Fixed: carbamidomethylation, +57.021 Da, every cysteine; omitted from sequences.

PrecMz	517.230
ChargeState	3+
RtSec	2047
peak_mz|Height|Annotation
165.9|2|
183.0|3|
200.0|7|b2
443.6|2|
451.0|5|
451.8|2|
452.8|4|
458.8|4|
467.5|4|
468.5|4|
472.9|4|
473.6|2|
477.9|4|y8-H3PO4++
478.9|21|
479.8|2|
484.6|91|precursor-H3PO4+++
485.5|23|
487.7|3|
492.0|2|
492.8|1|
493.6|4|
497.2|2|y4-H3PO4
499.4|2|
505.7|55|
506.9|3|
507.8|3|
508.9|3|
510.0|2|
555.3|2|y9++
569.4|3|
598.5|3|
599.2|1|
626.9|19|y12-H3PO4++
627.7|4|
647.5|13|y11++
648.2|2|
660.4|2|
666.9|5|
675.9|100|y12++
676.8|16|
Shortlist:
#1 AQGPSGQEAES[Phospho]PRR [0.90]
#2 AQGPS[Phospho]GQEAESPRR [0.05]
Positional isomers that this scan does not fully resolve.
Modified residues: phosphorylation on S11
Theoretical neutral mass: 1548.6682 Da
Protein's organism: Mus musculus
Neutral mass: 1548.668 Da
Order not fixed by the main ion series: A1-Q2, P4-S5, G6-R14

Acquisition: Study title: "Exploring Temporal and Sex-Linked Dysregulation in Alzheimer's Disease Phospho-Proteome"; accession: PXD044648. Sample origin: Mus musculus. Conditions of this sample: material: hippocampus; time: 9 months of age; extract: TiO2-enriched phosphopeptides. The digest was prepared with trypsin. Instrument: LTQ Orbitrap Elite (fragmentation by CID). Fragment tolerance: 0.5 m/z.